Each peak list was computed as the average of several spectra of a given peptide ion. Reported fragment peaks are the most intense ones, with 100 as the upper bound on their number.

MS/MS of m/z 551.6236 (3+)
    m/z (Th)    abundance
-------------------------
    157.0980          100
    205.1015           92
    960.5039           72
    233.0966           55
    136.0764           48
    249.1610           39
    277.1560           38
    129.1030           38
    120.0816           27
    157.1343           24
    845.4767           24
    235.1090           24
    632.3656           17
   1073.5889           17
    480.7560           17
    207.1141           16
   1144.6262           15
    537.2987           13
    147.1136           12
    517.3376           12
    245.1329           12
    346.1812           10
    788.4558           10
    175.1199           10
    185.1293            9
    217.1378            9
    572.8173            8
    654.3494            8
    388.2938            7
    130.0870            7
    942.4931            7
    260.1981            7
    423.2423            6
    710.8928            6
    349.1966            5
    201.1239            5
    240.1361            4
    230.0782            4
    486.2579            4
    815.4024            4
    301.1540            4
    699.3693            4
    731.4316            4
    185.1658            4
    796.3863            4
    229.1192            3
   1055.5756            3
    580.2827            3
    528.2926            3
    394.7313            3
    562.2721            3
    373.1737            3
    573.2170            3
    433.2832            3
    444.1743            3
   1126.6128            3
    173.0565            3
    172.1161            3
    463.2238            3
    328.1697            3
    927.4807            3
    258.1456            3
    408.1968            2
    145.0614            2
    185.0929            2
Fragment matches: y1 147.11, y2 260.20, y3 388.29, y4 517.34, y5 632.37, y6 731.43, y7 788.46, y7^2 394.73, y8 845.48, y8^2 423.24, y9 960.50, y9^2 480.76, y10 1073.59, y10^2 537.30, y11 1144.63, y11^2 572.82, y12^2 654.35, y13^2 710.89, b2 233.10, b3 346.18, b5 580.28, y1-H2O 129.10, y1-NH3 130.09, y9-H2O 942.49, y10-H2O 1055.58, y10-H2O^2 528.29, y11-H2O 1126.61, b3-H2O 328.17, b5-H2O 562.27, a2 205.10, int. N[+0.9840]G-CO 145.06, int. GV 157.10, int. AI-CO 157.13, int. N[+0.9840]G 173.06, int. AI 185.13, int. IN[+0.9840]-CO 201.12, int. YA-CO 207.11, int. ML-CO 217.14, int. IN[+0.9840] 229.12, int. N[+0.9840]GG 230.08, int. YA 235.11, int. EK-H2O 240.14, int. ML 245.13, int. LY-CO 249.16, int. EK 258.15, int. LY 277.16, int. DEK 373.17, int. MLY 408.20, int. YAIN[+0.9840] 463.22, int. DEKL 486.26, Y immonium 136.08
Leading candidate: TMLYAIN[+0.9840]GGVDEKLK
Confidence in the match: 99%
Monoisotopic mass: 1651.8491 Da | Bonds covered: 13 of 14 | Protein match: Formate acetyltransferase 1 (pflB, P09373) | Position in protein: 442-456

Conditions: The sample was prepared from Escherichia coli. Acquired with HCD fragmentation.